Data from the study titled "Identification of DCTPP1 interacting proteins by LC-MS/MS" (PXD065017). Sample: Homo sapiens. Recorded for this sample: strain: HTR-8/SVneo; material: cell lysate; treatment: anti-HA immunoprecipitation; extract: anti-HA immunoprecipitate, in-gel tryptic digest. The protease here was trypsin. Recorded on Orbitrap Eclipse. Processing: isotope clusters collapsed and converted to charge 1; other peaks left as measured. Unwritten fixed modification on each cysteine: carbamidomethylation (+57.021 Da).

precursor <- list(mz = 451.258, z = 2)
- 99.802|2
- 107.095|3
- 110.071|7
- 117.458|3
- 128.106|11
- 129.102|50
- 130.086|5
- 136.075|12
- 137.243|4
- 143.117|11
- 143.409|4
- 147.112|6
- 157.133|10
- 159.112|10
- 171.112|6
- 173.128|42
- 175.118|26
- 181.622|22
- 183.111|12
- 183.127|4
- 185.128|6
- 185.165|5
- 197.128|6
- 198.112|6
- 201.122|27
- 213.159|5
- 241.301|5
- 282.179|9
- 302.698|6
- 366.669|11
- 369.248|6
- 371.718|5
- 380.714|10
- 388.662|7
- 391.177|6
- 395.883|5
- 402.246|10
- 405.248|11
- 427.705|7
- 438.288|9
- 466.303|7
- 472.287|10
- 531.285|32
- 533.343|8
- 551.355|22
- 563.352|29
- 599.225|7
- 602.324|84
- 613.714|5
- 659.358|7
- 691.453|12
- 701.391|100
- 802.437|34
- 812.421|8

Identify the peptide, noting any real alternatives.
VTVAEVQR
Reliability: 0.99

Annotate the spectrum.
175.118 y1; 402.246 y3; 531.285 y4; 602.324 y5; 701.391 y6; 802.437 y7; 201.122 b2; 183.111 b2-18; 282.179 b3-18; 173.128 a2; 143.117 internal-VA-28; 171.112 internal-VA

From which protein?
Transcription factor AP-2-alpha (TFAP2A, P05549), residues 229 to 236 (not unique: other genes encoding it, 1).

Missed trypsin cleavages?
No site was missed.

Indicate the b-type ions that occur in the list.
b2.